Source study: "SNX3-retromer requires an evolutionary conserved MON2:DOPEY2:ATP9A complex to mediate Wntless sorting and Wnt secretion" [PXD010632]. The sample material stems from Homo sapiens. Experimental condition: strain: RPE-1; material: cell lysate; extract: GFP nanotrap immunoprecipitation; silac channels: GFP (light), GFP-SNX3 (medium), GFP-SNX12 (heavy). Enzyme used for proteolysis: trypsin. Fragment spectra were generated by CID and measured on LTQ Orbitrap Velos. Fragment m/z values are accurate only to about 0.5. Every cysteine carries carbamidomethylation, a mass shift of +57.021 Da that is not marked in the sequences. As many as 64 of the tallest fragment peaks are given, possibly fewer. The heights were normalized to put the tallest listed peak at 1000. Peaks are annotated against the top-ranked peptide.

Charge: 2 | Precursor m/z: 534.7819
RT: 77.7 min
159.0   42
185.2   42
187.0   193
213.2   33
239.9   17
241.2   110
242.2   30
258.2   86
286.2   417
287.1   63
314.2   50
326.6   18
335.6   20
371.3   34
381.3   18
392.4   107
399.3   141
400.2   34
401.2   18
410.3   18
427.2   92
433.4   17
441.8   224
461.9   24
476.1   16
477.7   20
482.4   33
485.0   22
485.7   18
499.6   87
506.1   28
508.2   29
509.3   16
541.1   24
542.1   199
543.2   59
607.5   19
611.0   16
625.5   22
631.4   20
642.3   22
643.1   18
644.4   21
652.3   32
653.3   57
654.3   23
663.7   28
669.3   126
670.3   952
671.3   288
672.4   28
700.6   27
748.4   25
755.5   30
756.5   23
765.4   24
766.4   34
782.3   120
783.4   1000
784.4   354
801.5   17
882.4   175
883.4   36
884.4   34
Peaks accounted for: y1 +R[Label:13C(6)15N(4)] (185.2) | y2 +E (314.2) | y3 +L (427.2) | y4 +D (542.1) | y5 +Q (670.3) | y6 +I (783.4) | y6(2+) (392.4) | y7 +V (882.4) | y7(2+) (441.8) | b2 +DA (187.0) | b3 +V (286.2) | b4 +I (399.3) | b6 +QD (642.3) | b7 +L (755.5) | b8 +E (884.4) | y5-18 (652.3) | y5-17 (653.3) | y6-18 (765.4) | y6-17 (766.4) | a2 (159.0) | a3 (258.2) | b4 iso1 (400.2) | y4 iso1 (543.2) | y5-17 iso1 (654.3) | y5 iso1 (671.3) | y6 iso1 (784.4) | y7 iso1 (883.4)
Best candidate: DAVIQDLER[Label:13C(6)15N(4)]
Assignment confidence: very high, 99%
PTMs: a heavy SILAC label on R9; Chemical formula: C38[13C]6H75N9[15N]4O17; Calculated mass: 1067.5487 Da; Error: +0.6 ppm; Intensity explained: 80%; Bond coverage: 7 of 8; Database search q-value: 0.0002; From protein: Palladin (PALLD, Q8WX93); Protein positions: 902-910; Organism: Homo sapiens